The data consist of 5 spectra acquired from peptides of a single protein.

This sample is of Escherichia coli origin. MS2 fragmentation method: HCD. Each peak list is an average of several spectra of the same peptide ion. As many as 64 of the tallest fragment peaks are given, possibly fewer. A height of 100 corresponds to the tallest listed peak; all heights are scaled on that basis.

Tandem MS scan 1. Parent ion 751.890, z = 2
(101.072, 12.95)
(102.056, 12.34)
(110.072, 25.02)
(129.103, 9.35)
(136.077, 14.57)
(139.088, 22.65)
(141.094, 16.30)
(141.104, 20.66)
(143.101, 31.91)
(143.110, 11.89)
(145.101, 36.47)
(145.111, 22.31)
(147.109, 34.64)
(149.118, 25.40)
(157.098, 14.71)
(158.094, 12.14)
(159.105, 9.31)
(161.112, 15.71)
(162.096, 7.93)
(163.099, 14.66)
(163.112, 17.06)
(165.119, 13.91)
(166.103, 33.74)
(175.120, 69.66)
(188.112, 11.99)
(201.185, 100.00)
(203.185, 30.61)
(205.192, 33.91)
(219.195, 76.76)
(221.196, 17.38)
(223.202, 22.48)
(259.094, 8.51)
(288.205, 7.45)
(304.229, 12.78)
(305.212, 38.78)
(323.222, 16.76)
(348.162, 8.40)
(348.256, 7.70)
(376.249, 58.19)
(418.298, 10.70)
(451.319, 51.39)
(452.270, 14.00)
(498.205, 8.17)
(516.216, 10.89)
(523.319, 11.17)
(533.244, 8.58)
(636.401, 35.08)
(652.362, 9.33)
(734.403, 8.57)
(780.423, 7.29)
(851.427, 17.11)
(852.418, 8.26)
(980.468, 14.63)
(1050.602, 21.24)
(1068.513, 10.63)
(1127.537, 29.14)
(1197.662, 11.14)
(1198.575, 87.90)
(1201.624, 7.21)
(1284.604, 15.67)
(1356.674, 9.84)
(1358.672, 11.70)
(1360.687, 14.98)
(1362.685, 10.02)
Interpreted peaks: 175.12 y1; 288.21 y2; 851.43 y7; 980.47 y8; 1127.54 y9; 376.25 b1; 523.32 b2; 652.36 b3; 780.42 b4; 1068.51 b7; 158.09 y1-NH3; 348.26 a1; 101.07 imm Q; 102.06 imm E; 305.21 whole tag; 852.42 y7 isotope
Top hit: (itraq8)-AFEQC(cam)AGFLR
Probability: 0.99

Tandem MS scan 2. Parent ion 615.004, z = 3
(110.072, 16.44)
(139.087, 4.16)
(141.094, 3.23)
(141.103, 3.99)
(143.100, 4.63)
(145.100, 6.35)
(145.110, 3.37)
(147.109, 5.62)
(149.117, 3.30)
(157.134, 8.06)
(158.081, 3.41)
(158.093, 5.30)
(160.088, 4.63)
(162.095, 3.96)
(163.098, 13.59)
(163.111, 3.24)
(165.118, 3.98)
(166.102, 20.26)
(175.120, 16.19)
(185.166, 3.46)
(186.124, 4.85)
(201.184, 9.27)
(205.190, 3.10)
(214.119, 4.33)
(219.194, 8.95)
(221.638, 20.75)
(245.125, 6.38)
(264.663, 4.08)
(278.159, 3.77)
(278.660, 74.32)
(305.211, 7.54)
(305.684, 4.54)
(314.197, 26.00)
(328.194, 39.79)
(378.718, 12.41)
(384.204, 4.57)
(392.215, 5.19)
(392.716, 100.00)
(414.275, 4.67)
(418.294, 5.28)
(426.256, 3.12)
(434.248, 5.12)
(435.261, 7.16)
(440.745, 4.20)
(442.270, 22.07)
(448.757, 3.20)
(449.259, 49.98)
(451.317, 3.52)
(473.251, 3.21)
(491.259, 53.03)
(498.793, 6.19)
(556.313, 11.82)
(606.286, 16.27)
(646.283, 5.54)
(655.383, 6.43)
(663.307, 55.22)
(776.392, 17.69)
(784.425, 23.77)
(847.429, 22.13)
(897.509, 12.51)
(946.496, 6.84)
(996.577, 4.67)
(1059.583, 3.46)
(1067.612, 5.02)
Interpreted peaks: 175.12 y1; 491.26 y5; 606.29 y6; 663.31 y7; 776.39 y8; 847.43 y9; 946.50 y10; 1059.58 y11; 442.27 b1; 221.64 b1 2+; 556.31 b2; 278.66 b2 2+; 655.38 b3; 328.19 b3 2+; 784.43 b4; 392.72 b4 2+; 897.51 b5; 449.26 b5 2+; 996.58 b6; 498.79 b6 2+; 1067.61 b7; 158.09 y1-NH3; 245.13 y2-NH3; 473.25 y5-H2O; 646.28 y7-NH3; 384.20 b4-NH3 2+; 440.75 b5-NH3 2+; 414.28 a1; 186.12 int. NV-CO; 214.12 int. NV; 110.07 imm H; 305.21 whole tag
Top hit: (itraq8)-HNVELVAIGN(deam)GTASR
Probability: 0.99

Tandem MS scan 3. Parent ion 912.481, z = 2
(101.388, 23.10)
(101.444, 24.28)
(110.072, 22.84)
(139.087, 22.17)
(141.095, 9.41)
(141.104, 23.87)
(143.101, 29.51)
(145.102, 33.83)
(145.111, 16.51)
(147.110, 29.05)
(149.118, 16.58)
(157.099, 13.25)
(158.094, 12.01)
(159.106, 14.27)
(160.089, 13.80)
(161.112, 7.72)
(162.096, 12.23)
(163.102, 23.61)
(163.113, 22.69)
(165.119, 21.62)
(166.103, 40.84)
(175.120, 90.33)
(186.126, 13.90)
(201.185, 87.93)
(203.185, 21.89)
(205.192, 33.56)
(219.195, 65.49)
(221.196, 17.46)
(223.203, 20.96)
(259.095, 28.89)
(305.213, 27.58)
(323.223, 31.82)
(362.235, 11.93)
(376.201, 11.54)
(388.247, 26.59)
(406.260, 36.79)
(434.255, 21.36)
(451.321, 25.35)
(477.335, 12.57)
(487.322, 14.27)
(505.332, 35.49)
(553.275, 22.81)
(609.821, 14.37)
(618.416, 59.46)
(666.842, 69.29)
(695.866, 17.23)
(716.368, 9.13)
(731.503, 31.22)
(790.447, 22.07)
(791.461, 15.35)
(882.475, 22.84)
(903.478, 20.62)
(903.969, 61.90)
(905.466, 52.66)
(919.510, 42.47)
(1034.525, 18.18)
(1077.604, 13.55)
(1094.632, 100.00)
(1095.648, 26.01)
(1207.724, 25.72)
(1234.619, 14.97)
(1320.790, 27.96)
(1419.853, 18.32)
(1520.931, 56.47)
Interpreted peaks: 175.12 y1; 919.51 y8; 1234.62 y11; 695.87 y12 2+; 434.26 b1; 790.45 b4; 905.47 b5; 1034.53 b6; 553.28 b7 2+; 609.82 b8 2+; 666.84 b9 2+; 716.37 b10 2+; 158.09 y1-NH3; 376.20 y3-NH3; 406.26 a1; 903.48 precursor-H2O 2+; 903.97 precursor-NH3 2+; 305.21 whole tag; 791.46 b4 isotope
Top hit: (itraq8)-ERAEDEAINVFAR
Probability: 0.99

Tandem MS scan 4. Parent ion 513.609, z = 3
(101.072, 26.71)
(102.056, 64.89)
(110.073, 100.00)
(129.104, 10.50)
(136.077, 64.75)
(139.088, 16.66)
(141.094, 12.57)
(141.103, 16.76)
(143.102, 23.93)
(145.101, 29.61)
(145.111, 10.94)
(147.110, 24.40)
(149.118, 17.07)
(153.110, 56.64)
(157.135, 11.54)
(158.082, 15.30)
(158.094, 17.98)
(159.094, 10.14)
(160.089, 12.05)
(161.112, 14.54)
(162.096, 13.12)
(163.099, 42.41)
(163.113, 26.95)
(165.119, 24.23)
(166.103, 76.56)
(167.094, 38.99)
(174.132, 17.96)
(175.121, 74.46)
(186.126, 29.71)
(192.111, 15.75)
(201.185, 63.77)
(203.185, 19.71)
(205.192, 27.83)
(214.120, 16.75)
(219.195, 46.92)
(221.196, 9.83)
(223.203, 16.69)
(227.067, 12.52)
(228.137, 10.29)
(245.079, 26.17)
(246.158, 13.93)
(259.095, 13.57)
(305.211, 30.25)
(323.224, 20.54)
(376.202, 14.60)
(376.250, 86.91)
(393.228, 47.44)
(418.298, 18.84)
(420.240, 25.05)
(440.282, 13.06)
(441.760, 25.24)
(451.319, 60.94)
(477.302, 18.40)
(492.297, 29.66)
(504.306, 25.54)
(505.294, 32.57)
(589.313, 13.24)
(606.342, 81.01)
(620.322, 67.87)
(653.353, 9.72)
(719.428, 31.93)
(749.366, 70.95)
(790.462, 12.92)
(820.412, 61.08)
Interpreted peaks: 175.12 y1; 246.16 y2; 393.23 y3; 492.30 y4; 606.34 y5; 719.43 y6; 790.46 y7; 376.25 b1; 505.29 b2; 620.32 b3; 749.37 b4; 820.41 b5; 158.09 y1-NH3; 376.20 y3-NH3; 589.31 y5-NH3; 477.30 a2; 102.06 imm E; 305.21 whole tag
Top hit: (itraq8)-AEDEAINVFAR
Probability: 0.99

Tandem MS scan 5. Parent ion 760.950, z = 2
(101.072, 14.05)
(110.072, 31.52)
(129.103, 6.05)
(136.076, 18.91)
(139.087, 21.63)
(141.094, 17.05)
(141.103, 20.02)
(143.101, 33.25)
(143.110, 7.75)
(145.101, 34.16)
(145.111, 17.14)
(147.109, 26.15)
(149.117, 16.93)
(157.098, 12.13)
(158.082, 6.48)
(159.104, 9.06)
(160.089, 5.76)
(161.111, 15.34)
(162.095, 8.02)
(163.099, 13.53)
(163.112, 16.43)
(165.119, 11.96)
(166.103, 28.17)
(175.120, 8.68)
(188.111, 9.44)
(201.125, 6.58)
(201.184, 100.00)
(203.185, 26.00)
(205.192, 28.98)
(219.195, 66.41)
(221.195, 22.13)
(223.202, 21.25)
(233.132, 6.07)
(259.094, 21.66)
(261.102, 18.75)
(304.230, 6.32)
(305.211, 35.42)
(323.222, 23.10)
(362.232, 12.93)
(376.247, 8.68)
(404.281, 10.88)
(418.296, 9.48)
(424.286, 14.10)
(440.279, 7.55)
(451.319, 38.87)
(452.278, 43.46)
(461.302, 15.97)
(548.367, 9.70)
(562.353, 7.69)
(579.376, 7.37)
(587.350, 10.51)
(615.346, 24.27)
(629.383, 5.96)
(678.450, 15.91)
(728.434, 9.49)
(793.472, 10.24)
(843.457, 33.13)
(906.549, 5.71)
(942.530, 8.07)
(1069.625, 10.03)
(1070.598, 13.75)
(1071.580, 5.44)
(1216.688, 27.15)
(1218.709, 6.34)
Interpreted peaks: 451.32 y1; 579.38 y2; 678.45 y3; 793.47 y4; 906.55 y5; 1069.63 y6; 452.28 b1; 615.35 b2; 728.43 b3; 843.46 b4; 942.53 b5; 1070.60 b6; 562.35 y2-NH3; 424.29 a1; 587.35 a2; 101.07 imm Q; 136.08 imm Y; 305.21 whole tag
Top hit: (itraq8)-FYLDVQK(itraq8)
Probability: 0.99

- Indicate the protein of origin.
  Protein YhgF (yhgF, P46837).

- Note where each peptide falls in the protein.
  ERAEDEAINVFAR (301-313), AEDEAINVFAR (303-313), HNVELVAIGNGTASR (378-392), FYLDVQK (397-403), AFEQCAGFLR (546-555).

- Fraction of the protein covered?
  A total of 45 of 773 residues (6%).